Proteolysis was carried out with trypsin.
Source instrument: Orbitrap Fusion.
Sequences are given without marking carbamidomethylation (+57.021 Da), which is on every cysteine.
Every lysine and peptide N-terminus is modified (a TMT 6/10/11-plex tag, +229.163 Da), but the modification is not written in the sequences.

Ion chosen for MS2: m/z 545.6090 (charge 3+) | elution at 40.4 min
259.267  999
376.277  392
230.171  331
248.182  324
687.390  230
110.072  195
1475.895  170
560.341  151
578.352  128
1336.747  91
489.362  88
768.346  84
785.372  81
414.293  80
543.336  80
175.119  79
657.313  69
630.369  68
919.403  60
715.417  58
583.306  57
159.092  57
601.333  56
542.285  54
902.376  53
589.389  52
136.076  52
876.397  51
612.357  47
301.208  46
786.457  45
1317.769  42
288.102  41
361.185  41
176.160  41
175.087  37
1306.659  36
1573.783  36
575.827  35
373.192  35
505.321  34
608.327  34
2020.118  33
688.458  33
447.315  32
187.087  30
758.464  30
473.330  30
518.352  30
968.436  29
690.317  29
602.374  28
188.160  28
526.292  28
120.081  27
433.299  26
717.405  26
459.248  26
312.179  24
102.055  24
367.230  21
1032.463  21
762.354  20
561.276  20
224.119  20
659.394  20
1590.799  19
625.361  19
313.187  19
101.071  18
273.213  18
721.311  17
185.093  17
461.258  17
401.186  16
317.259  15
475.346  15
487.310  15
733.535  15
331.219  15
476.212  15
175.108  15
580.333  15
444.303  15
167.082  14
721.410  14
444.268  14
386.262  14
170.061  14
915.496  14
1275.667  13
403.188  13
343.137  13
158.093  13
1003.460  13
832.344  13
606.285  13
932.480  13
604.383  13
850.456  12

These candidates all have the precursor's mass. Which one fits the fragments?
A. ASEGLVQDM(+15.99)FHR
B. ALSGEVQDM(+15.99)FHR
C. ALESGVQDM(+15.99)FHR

C, that is, ALESGVQDM(+15.99)FHR. The number of matched b and y ions is 8 for A, 9 for B and 11 for C.

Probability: 0.99
What each peak is:
101.071,imm(Q)
102.055,imm(E)
110.072,imm(H)
120.081,imm(F)
158.093,y1-NH3
175.119,y1
230.171,intact tag
273.213,a1
301.208,b1
312.179,y2
414.293,b2
459.248,y3
542.285,y4-CH4SO
543.336,b3
602.374,a4
606.285,y4
612.357,b4-H2O
630.369,b4
657.313,y5-CH4SO
659.394,a5
687.390,b5
721.311,y5
758.464,a6
785.372,y6-CH4SO
786.457,b6
832.344,y6-NH3